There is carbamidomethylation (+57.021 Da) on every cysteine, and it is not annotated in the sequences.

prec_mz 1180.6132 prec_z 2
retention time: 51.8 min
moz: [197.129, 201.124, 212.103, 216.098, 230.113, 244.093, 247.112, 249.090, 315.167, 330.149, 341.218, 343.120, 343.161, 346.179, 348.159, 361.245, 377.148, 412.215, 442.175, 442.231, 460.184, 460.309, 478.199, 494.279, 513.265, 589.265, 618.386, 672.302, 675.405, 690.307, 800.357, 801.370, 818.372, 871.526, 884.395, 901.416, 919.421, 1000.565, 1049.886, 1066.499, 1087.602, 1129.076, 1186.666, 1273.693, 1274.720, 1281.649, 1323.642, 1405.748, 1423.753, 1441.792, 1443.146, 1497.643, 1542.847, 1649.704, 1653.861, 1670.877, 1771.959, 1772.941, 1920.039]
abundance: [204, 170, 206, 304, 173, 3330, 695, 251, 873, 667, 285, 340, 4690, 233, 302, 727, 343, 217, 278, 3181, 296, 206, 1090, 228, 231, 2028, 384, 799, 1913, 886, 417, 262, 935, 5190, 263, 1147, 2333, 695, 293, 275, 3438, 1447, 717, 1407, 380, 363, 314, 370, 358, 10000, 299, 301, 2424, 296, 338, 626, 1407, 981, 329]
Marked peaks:
361.245,y3 +TIK
460.309,y4 +V
618.386,y6 +GT
675.405,y7 +G
871.526,y9 +PV
1000.565,y10 +E
1087.602,y11 +S
1186.666,y12 +V
1273.693,y13 +S
1441.792,y15 +PA
1542.847,y16 +T
1771.959,y18 +TQ
343.161,b3 +(carb)-ADI
442.231,b4 +V
589.265,b5 +M(ox)
690.307,b6 +T
818.372,b7 +Q
919.421,b8 +T
1653.861,y17-NH3
672.302,b6-H2O
800.357,b7-H2O
901.416,b8-H2O
315.167,a3
197.129,internal PV
201.124,internal TV
212.103,internal TQ-H2O
216.098,internal GGT
230.113,internal TQ
247.112,internal VM(ox)
249.090,internal M(ox)T
330.149,internal VM(ox)T-H2O
348.159,internal VM(ox)T
377.148,internal M(ox)TQ
478.199,internal M(ox)TQT
Proposed peptides:
1) (carb)-ADIVM(ox)TQTPASVSEPVGGTVTIK (fairly confident)
PTMs: carbamylation on the N-terminus and oxidation on M5 | Calculated mass: 2359.1941 Da | Precursor error: +7.5 ppm | Intensity explained: 80% | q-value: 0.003 | Precursor neutral mass: 2359.212 Da | Stretches of unproven order: A1-I3, P9-A10, P15-V16, G18-T19, T21-K23

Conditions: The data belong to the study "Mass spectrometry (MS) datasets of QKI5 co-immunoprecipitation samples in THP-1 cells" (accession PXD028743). Material from Homo sapiens was analysed. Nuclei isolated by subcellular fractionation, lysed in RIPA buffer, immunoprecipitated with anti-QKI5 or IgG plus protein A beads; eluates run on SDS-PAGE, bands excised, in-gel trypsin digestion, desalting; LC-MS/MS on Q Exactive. Experimental condition: strain: THP-1; material: nuclear lysate; treatment: anti-QKI5 immunoprecipitation. Digestion was done with trypsin. Instrument: Q Exactive; fragmentation: HCD.